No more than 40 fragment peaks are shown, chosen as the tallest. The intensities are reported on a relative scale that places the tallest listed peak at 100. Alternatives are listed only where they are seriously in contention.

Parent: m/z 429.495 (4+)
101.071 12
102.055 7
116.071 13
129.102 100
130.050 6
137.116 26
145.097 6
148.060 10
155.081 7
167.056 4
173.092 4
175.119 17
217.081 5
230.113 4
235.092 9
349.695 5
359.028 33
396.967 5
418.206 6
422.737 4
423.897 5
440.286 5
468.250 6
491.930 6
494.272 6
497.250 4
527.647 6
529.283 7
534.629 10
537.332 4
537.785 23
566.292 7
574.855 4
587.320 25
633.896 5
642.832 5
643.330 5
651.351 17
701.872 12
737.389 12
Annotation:
mz,ion
175.119,y1
418.206,y3
494.272,y8++
537.785,y9++
587.320,y10++
651.351,y11++
701.872,y12++
468.250,y12+++
737.389,y13++
491.930,y13+++
534.629,y14+++
642.832,y11-NH3++
101.071,immonium Q
102.055,immonium E
643.330,y11-NH3++ 13C
Peptide: LKATQVSKGIRDNER (prob. 99%)
Molecular formula: C71H127N25O24
Calculated mass: 1713.9486 Da
Share of listed intensity explained: 37%
Bond coverage: 9 of 14
From protein: Gelsolin (GSN, P06396)
Residues: 238-252
Protein's organism: Homo sapiens
Observed mass: 1713.951 Da
Residues the ladder does not order: K8-D12, N13-E14

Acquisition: organism=Homo sapiens. Experimental condition: strain: MCF-7; material: cell lysate; method: SILAC, Q Exactive; silac pair: MCF-7 vs MCF-7 control. Digestion protease: trypsin. Fragmented using HCD.